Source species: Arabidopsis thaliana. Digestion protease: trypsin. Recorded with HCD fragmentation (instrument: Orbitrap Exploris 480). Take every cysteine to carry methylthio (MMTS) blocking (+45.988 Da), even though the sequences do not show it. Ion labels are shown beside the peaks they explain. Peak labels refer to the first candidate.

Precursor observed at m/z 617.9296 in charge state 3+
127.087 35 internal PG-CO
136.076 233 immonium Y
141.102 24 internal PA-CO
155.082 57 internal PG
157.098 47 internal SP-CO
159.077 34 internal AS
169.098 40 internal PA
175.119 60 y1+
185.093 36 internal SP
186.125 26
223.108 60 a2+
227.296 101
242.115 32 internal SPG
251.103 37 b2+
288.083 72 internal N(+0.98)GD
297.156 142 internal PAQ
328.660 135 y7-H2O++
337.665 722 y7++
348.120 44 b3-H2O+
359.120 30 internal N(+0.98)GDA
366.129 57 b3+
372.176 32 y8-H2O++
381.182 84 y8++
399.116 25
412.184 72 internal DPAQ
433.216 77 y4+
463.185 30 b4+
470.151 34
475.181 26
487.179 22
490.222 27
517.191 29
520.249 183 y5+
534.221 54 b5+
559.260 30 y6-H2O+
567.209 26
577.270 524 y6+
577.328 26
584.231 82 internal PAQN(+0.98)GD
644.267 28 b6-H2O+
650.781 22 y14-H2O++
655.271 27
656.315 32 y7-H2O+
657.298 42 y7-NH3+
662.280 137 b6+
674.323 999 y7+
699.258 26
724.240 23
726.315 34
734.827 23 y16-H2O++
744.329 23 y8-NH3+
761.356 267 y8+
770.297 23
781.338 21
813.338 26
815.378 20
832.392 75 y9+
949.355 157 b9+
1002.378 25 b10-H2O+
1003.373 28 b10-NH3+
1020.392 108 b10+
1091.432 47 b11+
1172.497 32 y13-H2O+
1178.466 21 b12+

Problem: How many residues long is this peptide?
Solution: It contains 19 residues.

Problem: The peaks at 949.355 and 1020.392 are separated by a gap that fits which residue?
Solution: The observed gap, 71.037, agrees with the residue mass of alanine (A), 71.037.

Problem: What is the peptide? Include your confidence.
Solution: YSDPAQN(+0.98)GDAASPGSGSNR (95%)